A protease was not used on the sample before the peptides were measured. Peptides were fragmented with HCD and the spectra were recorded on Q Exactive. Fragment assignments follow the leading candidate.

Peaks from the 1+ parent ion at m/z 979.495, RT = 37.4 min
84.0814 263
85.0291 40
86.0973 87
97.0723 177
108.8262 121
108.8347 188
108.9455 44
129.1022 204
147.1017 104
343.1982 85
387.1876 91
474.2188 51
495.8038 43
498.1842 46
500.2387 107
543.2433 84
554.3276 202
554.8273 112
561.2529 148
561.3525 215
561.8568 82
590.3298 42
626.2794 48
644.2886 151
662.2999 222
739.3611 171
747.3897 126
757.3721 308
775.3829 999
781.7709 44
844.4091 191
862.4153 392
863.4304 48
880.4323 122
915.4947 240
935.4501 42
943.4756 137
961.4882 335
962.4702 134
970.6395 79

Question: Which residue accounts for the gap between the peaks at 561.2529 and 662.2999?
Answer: Delta = 101.0470; match: threonine (T) (residue mass 101.0477).

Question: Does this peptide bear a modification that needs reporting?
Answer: No modifications to list.

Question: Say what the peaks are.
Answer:
K-NH3 immonium 84.0814
L/I immonium 86.0973
b3 387.1876
b4 474.2188
b5-H2O 543.2433
b5 561.2529
b6-H2O 644.2886
b6 662.2999
a7 747.3897
b7-H2O 757.3721
b7 775.3829
b8-H2O 844.4091
b8 862.4153
p-H2O 961.4882
p-NH3 962.4702

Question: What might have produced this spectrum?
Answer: KEESSTLSV [confident, 99%]

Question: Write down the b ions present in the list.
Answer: b3, b4, b5, b6, b7 and b8.

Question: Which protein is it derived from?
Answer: F-box only protein 5 (FBXO5, Q9UKT4), residues 37 to 45.